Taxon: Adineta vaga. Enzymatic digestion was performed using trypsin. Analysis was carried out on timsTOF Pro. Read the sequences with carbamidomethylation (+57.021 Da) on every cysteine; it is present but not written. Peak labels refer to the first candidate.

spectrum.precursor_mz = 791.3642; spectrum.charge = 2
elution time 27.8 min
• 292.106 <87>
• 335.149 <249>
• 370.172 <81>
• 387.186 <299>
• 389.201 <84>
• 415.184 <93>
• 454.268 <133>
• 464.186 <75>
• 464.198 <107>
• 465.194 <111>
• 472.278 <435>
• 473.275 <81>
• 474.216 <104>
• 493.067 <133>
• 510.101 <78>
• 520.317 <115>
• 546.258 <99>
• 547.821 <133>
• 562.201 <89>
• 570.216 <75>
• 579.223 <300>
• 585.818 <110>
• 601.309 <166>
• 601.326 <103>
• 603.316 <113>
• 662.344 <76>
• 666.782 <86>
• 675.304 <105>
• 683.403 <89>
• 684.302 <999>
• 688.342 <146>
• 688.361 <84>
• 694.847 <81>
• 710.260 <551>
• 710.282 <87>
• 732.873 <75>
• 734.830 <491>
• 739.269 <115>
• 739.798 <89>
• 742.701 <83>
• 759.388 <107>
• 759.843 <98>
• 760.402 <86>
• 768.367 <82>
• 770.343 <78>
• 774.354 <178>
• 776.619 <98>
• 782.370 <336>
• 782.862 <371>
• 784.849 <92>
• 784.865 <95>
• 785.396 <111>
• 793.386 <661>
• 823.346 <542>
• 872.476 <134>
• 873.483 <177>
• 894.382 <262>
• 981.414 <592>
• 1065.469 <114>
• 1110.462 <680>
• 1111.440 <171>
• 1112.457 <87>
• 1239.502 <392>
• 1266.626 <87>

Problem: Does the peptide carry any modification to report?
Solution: No, there is none to report.

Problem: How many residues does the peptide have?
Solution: 13 residues.

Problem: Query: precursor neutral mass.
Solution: 1580.714 Da [(m/z − 1.00728) × 2].

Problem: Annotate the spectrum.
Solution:
y2: 335.149
int(KEE): 387.186
b4-H2O: 454.268
y3: 464.198
b4: 472.278
y4-NH3: 562.201
y4: 579.223
b5: 601.326
y11-H2O^2+: 675.304
y11^2+: 684.302
b6: 688.342
y5: 710.260
y12^2+: 734.830
b7: 759.388
precursor-H2O^2+: 782.370
precursor-NH3^2+: 782.862
y6: 823.346
b8: 872.476
y7: 894.382
y8: 981.414
y9: 1110.462
y10: 1239.502

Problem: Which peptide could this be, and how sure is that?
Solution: LTKEESALMDECR
Chance of being right: 99%